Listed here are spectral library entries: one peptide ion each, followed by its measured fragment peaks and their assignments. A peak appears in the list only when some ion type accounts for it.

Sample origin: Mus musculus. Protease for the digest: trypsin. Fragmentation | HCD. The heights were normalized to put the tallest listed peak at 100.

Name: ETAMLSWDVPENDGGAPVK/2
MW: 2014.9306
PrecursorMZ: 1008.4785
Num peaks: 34
104.053 6 immonium M
129.102 8 y1-H2O
147.113 6 y1
159.092 8 immonium W
169.133 9 int. VP-CO
173.129 5 int. LS-CO
197.129 8 int. VP
201.124 7 int. LS
203.085 5 int. AM
213.087 11 b2-H2O
227.103 5 int. PE
229.155 5 y2-NH3
284.124 24 b3-H2O
302.134 35 b3
304.132 9 int. TAM
343.234 17 y3
389.145 11 int. SWD
405.180 5 a4
415.164 15 b4-H2O
417.216 5 int. TAML
433.175 15 b4
456.173 6 int. PEND
528.248 8 b5-H2O
528.314 20 y6
546.261 7 b5
615.280 8 b6-H2O
633.288 4 b6
757.382 6 y8
966.449 5 y10-NH3
983.479 100 y10
1082.548 22 y11
1197.575 26 y12
1383.654 16 y13
1470.682 22 y14
How sure: fairly confident, 90%

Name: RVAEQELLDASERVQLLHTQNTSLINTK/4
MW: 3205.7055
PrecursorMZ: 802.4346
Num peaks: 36
110.071 50 immonium H
120.081 17 b2-NH3^2
129.102 39 y1-H2O
130.086 12 y1-NH3
147.113 22 y1
173.128 9 int. SL-CO
201.123 13 int. SL
216.097 8 int. NT
229.118 9 int. LD
248.160 24 y2
345.178 10 y3-NH3
362.203 23 y3
475.286 9 y4
675.403 10 y6
696.711 10 b18^3
713.356 15 b6
718.393 21 y19^3
730.395 16 b19^3
773.080 10 b20^3
797.930 50 prec-H2O^4
798.180 100 prec-NH3^4
798.429 99 prec-NH3^4 isotope
811.093 15 b21^3
826.440 12 b7
873.787 12 b23^3
890.491 18 y8
911.482 15 b24^3
919.493 18 b16^2
949.175 10 b25^3
976.033 60 b17^2
987.191 12 b26^3
1001.524 8 y9-NH3
1018.558 9 y9
1044.560 20 b18^2
1054.548 25 b9
1119.599 15 y10
How sure: confident, 99%

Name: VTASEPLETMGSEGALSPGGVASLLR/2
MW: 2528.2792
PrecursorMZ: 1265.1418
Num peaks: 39
173.128 5 a2
175.119 16 y1
183.113 7 b2-H2O
183.149 10 int. PL-CO
199.071 4 int. SE-H2O
201.123 10 b2
211.144 14 int. PL
217.081 6 int. SE
242.113 5 int. SPG
243.133 4 int. LE
254.149 12 b3-H2O
288.202 8 y2
340.186 25 int. EPL
341.181 7 b4-H2O
389.166 6 int. TASE
401.287 5 y3
441.233 14 int. PLET
460.240 4 a5
470.224 11 b5-H2O
488.234 7 b5
488.318 14 y4
559.355 16 y5
572.274 5 int. PLETM
715.447 4 y7
772.464 4 y8
869.518 100 y9
956.550 61 y10
1012.527 6 y21-H2O^2
1021.530 9 y21^2
1069.634 25 y11
1140.673 10 y12
1197.692 33 y13
1326.734 12 y14
1413.766 11 y15
1470.788 35 y16
1601.826 17 y17
1702.877 17 y18
1831.917 7 y19
2042.065 7 y21
How sure: confident, 99%

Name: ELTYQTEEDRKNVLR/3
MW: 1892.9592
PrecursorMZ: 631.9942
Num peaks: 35
101.071 4 immonium Q
102.055 7 a1
136.076 67 immonium Y
175.119 27 y1
215.139 87 a2
225.123 13 b2-H2O
237.123 34 int. TY-CO
243.134 19 b2
265.118 7 int. TY
288.203 2 y2
292.129 12 int. YQ
326.171 26 b3-H2O
344.182 2 b3
393.176 4 int. TYQ
393.258 31 y6^2
450.771 18 y7^2
484.287 2 y4-NH3
489.232 4 b4-H2O
515.294 14 y8^2
579.814 23 y9^2
621.333 6 y10-H2O^2
621.828 8 y10-NH3^2
629.407 5 y5
630.338 85 y10^2
685.362 23 y11-H2O^2
685.857 63 y11-NH3^2
694.367 67 y11^2
767.391 9 y12-NH3^2
775.898 58 y12^2
776.400 64 y12^2 isotope
785.510 3 y6
817.419 7 y13-H2O^2
826.422 84 y13^2
826.924 100 y13^2 isotope
882.966 3 y14^2
How sure: confident, 99%